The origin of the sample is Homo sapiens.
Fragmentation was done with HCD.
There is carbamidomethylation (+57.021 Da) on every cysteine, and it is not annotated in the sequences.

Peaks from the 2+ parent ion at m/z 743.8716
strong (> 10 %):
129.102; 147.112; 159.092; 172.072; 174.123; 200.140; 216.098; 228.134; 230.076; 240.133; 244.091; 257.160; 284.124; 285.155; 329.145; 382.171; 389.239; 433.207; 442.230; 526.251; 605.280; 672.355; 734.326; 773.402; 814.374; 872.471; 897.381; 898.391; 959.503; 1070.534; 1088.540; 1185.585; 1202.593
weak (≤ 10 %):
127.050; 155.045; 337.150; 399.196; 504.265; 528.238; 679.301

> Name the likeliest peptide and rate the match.
GNLNESVTPADLEK (very strong)

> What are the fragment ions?
672.355 [y6+], 773.402 [y7+], 172.072 [b2+], 959.503 [y9+], 129.102 [y1-H2O+], 872.471 [y8+], 1202.593 [y11+], 1088.540 [y10+], 285.155 [b3+], 228.134 [NL internal], 147.112 [y1+], 389.239 [y3+], 244.091 [NE internal], 284.124 [PAD internal], 382.171 [b4-NH3+], 257.160 [a3+], 200.140 [NL-CO internal], 526.251 [PADLE internal], 1070.534 [y10-H2O+], 216.098 [NE-CO internal], 528.238 [b5+], 399.196 [b4+], 155.045 [b2-NH3+], 504.265 [y4+]

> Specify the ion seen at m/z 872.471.
The ion observed at m/z 872.471 is y8+. It represents the last 8 residues (VTPADLEK), charge 1+.

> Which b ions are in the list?
b2, b3, b4 and b5.